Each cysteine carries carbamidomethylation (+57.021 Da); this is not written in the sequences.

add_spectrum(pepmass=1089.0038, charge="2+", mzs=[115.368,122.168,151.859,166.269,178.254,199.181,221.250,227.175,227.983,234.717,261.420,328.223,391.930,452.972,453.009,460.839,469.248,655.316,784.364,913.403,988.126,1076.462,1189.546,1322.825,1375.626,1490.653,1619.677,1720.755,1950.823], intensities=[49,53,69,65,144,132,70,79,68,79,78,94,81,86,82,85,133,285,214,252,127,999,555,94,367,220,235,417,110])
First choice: LLTETEDWLYEEGEDQAK[+8.0142]
Est. probability: 0.99
Runners-up: none close
Precursor error: -0.4 ppm
Share of listed intensity explained: 77%
Cleavages seen: 12 of 17
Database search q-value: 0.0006
From protein: Heat shock protein 105 kDa (HSPH1, Q92598)
Species: Homo sapiens
Precursor neutral mass: 2175.993 Da
Fragment assignments:
- 199.181: a2
- 227.175: b2
- 328.223: b3
- 469.248: y4
- 655.316: y6
- 784.364: y7
- 913.403: y8
- 1076.462: y9
- 1189.546: y10
- 1375.626: y11
- 1490.653: y12
- 1619.677: y13
- 1720.755: y14
- 1950.823: y16

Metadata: The sample material stems from Homo sapiens. Sample details: strain: Jurkat T cells with heavy-labelled Raji B cells; material: PD-1-OST affinity-purified complexes from cell lysate; extract: Strep-Tactin affinity purification. Proteolysis: trypsin. The mass spectrometer used for acquisition was Orbitrap Fusion Lumos. Fragments with a clear isotope pattern were recalculated as singly charged ions.